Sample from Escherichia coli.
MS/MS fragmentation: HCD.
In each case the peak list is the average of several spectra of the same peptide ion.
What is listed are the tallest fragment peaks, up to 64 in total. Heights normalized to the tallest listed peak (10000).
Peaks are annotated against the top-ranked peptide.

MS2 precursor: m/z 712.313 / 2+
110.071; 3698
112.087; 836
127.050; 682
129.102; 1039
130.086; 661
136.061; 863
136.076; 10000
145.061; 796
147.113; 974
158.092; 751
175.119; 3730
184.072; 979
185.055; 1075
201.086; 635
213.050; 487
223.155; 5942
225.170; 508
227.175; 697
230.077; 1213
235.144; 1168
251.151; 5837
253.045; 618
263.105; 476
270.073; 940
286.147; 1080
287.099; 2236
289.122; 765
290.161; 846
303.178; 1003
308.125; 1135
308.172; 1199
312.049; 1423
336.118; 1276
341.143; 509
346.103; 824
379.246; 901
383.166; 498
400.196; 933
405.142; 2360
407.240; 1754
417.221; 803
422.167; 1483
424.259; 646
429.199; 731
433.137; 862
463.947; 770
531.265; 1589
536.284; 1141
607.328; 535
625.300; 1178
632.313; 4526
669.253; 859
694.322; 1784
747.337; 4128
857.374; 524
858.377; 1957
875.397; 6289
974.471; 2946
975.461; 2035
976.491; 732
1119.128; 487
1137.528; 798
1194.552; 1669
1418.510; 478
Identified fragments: 136.076 imm. Y | 875.397 y7 | 632.313 y5 | 747.337 y6 | 175.119 y1 | 974.471 y8 | 287.099 b3 | 975.461 y8 isotope | 858.377 y7-NH3 | 1194.552 y10 | 531.265 y4 | 336.118 int(N[Deamidated]GY) | 230.077 b2 | 303.178 y2 | 270.073 b3-NH3 | 400.196 y3-NH3 | 433.137 b4-NH3 | 112.087 imm. R-NH3 | 417.221 y3 | 1137.528 y9 | 158.092 y1-NH3 | 429.199 y7-H2O^2+ | 213.050 b2-NH3
Plausible peptides:
1. NN[Deamidated]GYVQDTNNQR (0.90)
2. N[Deamidated]NGYVQDTNNQR (0.05)
Formula: C56H86N20O24
Monoisotopic mass: 1422.6124 Da
Taxon: Escherichia coli
Order not fixed by the main ion series: N1-N2